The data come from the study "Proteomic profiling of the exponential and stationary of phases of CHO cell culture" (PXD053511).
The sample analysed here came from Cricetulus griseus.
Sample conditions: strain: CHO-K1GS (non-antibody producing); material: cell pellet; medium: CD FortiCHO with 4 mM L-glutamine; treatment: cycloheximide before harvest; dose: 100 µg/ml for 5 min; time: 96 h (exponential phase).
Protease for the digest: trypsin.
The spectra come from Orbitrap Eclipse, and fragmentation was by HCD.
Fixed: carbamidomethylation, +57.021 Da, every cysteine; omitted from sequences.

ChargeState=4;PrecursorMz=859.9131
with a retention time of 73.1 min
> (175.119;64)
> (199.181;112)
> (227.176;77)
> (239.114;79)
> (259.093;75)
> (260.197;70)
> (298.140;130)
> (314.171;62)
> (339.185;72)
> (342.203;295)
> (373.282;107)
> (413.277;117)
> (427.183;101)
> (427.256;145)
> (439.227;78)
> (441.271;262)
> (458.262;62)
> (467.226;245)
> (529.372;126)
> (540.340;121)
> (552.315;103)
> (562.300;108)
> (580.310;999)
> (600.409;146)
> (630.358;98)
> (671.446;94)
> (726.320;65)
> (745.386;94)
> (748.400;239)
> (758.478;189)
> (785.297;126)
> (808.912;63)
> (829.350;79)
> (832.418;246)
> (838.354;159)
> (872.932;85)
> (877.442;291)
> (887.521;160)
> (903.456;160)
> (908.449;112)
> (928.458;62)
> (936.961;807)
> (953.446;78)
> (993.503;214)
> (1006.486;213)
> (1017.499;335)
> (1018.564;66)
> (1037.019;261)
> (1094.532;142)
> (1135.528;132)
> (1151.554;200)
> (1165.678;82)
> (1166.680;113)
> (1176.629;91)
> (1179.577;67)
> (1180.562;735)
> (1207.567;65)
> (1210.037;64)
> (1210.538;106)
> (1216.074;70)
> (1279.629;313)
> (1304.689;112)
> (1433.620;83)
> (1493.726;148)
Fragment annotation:
m/z 260.197: y2 +IK
m/z 373.282: y3 +L
m/z 529.372: y5 +GV
m/z 600.409: y6 +A
m/z 671.446: y7 +A
m/z 758.478: y8 +S
m/z 887.521: y9 +E
m/z 1018.564: y10 +M
m/z 1176.629: y12 +SA
m/z 1304.689: y14 +GA
m/z 872.932: y18++
m/z 908.449: y19++ +A
m/z 936.961: y20++ +G
m/z 993.503: y21++ +L
m/z 1037.019: y22++ +S
m/z 1094.532: y23++ +D
m/z 1151.554: y24++ +N
m/z 1216.074: y25++ +E
m/z 239.114: b2 +HT
m/z 467.226: b4 +EV
m/z 580.310: b5 +L
m/z 339.185: b6++ +P
m/z 748.400: b7 +A
m/z 877.442: b8 +E
m/z 439.227: b8++
m/z 1006.486: b9 +E
m/z 1135.528: b10 +E
m/z 726.320: b13++ +NDS
m/z 1210.037: b24++
m/z 1207.567: y25-NH3++
m/z 562.300: b5-H2O
m/z 1433.620: b13-H2O
m/z 552.315: a5
m/z 199.181: internal-LI-CO
m/z 227.176: internal-LI
m/z 259.093: internal-EE
m/z 298.140: internal-PAE
m/z 342.203: internal-EVL
m/z 427.183: internal-PAEE
m/z 1210.538: b24++ isotope
Top candidate: HTEVLPAEEENDSLGAESSHGASAMESAAGVLIK
Match confidence: 0.99
Modified residues: none
Elemental formula: C143H230N40O56S
Monoisotopic mass: 3435.6100 Da
Precursor mass error: +3.9 ppm
Share of listed intensity explained: 64%
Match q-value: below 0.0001
Neutral mass: 3435.623 Da
Residues the ladder does not order: H1-T2, E3-V4, E17-H20, G21-A22, S23-A24, G30-V31, I33-K34